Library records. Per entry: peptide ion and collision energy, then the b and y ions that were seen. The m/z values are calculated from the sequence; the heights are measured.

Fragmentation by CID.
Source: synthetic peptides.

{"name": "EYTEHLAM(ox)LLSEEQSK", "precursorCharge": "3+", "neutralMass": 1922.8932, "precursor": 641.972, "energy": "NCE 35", "masses": [234.1448,362.2034,410.7060,491.2460,496.2131,540.7657,552.7551,609.2972,620.2886,632.8263,652.8132,707.3206,717.3345,773.3464,781.8558,816.4009,820.4047,845.8851,889.4011,933.4888,991.4189,1104.5031,1217.5870], "heights": [2.00,2.00,1.00,9.00,10.00,2.00,81.98,87.99,26.00,5.00,17.00,100.00,2.00,1.00,10.00,3.00,7.00,15.00,16.00,1.00,3.00,8.00,1.00], "ann": ["y2","y3","y7(2+)","y4","b8(2+)","y9(2+)","b9(2+)","b10(2+)","y5","y11(2+)","b11(2+)","y6","b12(2+)","b6","b13(2+)","y14(2+)","y7","b14(2+)","b15(2+)","y8","b8","b9","b10"]}

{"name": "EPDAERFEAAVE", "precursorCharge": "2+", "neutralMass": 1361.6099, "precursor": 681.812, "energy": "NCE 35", "masses": [247.1288,318.1660,389.2031,518.2457,523.2329,558.7515,608.2856,665.3141,698.3104,821.4152,845.3788,950.4578,974.4214,1021.4949,1045.4585,1116.4956,1215.5641], "heights": [15.22,3.26,4.35,2.17,1.09,36.96,100.00,1.09,1.09,4.35,3.26,2.17,7.61,1.09,6.52,18.48,3.26], "ann": ["y2","y3","y4","y5","b9(2+)","b10(2+)","b11(2+)","y6","b6","y7","b7","y8","b8","y9","b9","b10","b11"]}

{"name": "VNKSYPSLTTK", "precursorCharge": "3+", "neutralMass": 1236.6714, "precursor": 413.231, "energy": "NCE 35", "masses": [214.1186,215.1264,231.6497,248.1605,296.6581,323.6921,342.2136,345.1845,349.2082,388.7005,405.2238,429.2456,445.2425,462.2922,495.7664,512.7873,546.2902,549.3243,569.8088,592.3090,646.3770,896.4724], "heights": [6.00,1.00,1.00,1.00,13.00,100.00,2.00,7.00,17.00,9.00,7.00,2.00,3.00,14.00,4.00,21.00,1.00,22.00,68.02,25.00,28.00,2.00], "ann": ["b2","b4(2+)","y4(2+)","y2","b5(2+)","y6(2+)","b3","b6(2+)","y3","b7(2+)","y7(2+)","b4","b8(2+)","y4","b9(2+)","y9(2+)","b10(2+)","y5","y10(2+)","b5","y6","y8"]}

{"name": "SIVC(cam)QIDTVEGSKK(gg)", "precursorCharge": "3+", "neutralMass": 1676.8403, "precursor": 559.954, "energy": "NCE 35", "masses": [201.1234,261.1557,300.1918,331.6770,381.2112,389.2507,431.7351,460.2224,476.2827,489.2485,533.3042,545.7906,588.2810,609.8199,662.3468,689.8352,701.3651,739.3694,761.4152,816.3920,917.4397,1016.5081], "heights": [6.00,2.00,3.00,1.00,2.00,2.00,1.00,2.00,3.00,3.00,20.00,2.00,1.00,3.00,20.00,22.00,3.00,100.00,1.00,2.00,6.00,1.00], "ann": ["b2","y1","b3","y5(2+)","y6(2+)","y2","y7(2+)","b4","y3","y8(2+)","y4","y9(2+)","b5","y10(2+)","y5","y11(2+)","b6","y12(2+)","y6","b7","b8","b9"]}

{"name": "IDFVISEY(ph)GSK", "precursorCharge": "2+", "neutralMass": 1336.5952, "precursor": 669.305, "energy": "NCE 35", "masses": [229.1183,291.1663,376.1867,432.1810,475.2551,534.1960,555.2494,588.3392,612.7628,663.2385,750.2706,804.4138,863.3546,962.4230,1047.4435,1104.4650,1109.4915,1191.4969,1224.5184], "heights": [4.00,3.00,20.00,1.00,41.99,10.00,18.99,35.01,2.00,1.00,100.00,4.00,74.02,21.00,4.00,1.00,13.00,3.00,3.00], "ann": ["b2","y3","b3","y7(2+)","b4","y4","y9(2+)","b5","y10(2+)","y5","y6","b7","y7","y8","b8","b9","y9","b10","y10"]}

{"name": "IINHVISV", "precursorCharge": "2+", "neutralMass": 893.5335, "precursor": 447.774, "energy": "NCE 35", "masses": [205.1183,227.1754,318.2024,345.7185,389.2345,391.2320,417.2708,478.2773,577.3456,668.3726,690.4297,777.4617,781.4567], "heights": [54.98,6.00,4.00,3.00,24.00,5.00,2.00,1.00,10.00,16.00,100.00,27.00,2.00], "ann": ["y2","b2","y3","b6(2+)","b7(2+)","y7(2+)","y4","b4","b5","y6","b6","b7","y7"]}

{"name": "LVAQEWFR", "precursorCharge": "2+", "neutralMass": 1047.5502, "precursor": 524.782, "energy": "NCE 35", "masses": [175.1190,213.1598,284.1969,322.1874,412.2554,418.7061,468.2403,508.2667,541.2980,637.3093,727.3774,765.3679,836.4050,874.4457,935.4734], "heights": [2.00,23.00,5.00,7.00,5.00,16.00,3.00,11.00,4.00,16.00,4.00,15.00,100.00,4.00,3.00], "ann": ["y1","b2","b3","y2","b4","y6(2+)","y7(2+)","y3","b5","y4","b6","y5","y6","b7","y7"]}

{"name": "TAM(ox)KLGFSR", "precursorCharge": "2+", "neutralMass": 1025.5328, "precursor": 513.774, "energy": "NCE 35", "masses": [320.1275,409.2194,427.7313,448.2224,463.2498,466.2408,561.3065,579.3250,707.4199,765.3964,854.4553], "heights": [8.70,8.70,100.00,13.05,17.40,73.93,21.74,60.89,39.14,4.35,13.05], "ann": ["b3","y3","y7(2+)","b4","y8(2+)","y4","b5","y5","y6","b7","y7"]}

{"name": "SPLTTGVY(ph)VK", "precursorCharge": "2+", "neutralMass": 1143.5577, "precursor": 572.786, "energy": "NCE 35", "masses": [185.0921,246.1812,298.1761,373.6779,399.2238,424.2017,480.7437,489.2109,500.2715,529.2701,557.2930,588.2793,645.3008,656.3614,746.3484,847.3961,899.3911,960.4802,998.4594], "heights": [7.00,4.00,26.00,4.00,24.00,1.00,14.00,34.01,16.00,37.01,7.00,18.01,93.02,9.00,100.00,81.01,5.00,22.00,8.00], "ann": ["b2","y2","b3","y6(2+)","b4","y7(2+)","y8(2+)","y3","b5","y9(2+)","b6","y4","y5","b7","y6","y7","b8","y8","b9"]}